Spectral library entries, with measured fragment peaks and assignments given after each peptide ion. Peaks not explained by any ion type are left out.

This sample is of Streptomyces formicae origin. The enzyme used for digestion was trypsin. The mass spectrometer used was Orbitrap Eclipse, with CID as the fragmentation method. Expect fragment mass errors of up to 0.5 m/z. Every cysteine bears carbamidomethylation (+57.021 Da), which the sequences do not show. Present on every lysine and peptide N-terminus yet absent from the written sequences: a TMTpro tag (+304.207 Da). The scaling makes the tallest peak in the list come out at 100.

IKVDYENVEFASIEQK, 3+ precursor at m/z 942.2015
m/z 451.32 (I=35) <y1>
m/z 532.91 (I=46) <b4(2+)>
m/z 579.32 (I=36) <y2>
m/z 708.45 (I=100) <y3>
m/z 709.48 (I=37) <y3 M+1>
m/z 785.46 (I=46) <b8(2+)>
m/z 821.51 (I=39) <y4>
m/z 849.97 (I=64) <b9(2+)>
m/z 908.56 (I=77) <y5>
m/z 909.69 (I=46) <y5 M+1>
m/z 923.98 (I=83) <b10(2+)>
m/z 959.50 (I=81) <b11(2+)>
m/z 979.60 (I=30) <y6>
m/z 1050.05 (I=29) <b13-H2O(2+)>
m/z 1124.05 (I=63) <b14(2+)>
m/z 1126.65 (I=33) <y7>
m/z 1188.09 (I=39) <b15(2+)>
P(correct): 0.99

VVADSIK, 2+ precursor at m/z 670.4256
m/z 376.27 (I=21) <a1>
m/z 404.22 (I=59) <b1>
m/z 451.26 (I=53) <y1>
m/z 503.30 (I=36) <b2>
m/z 564.50 (I=14) <y2>
m/z 574.39 (I=19) <b3>
m/z 651.45 (I=100) <y3>
m/z 652.38 (I=22) <y3 M+1>
m/z 661.38 (I=47) <prec-H2O(2+)>
m/z 689.39 (I=88) <b4>
m/z 766.47 (I=21) <y4>
m/z 776.43 (I=10) <b5>
m/z 837.42 (I=37) <y5>
m/z 871.47 (I=8) <b6-H2O>
m/z 889.51 (I=30) <b6>
m/z 936.55 (I=90) <y6>
m/z 937.46 (I=12) <y6 M+1>
P(correct): 0.99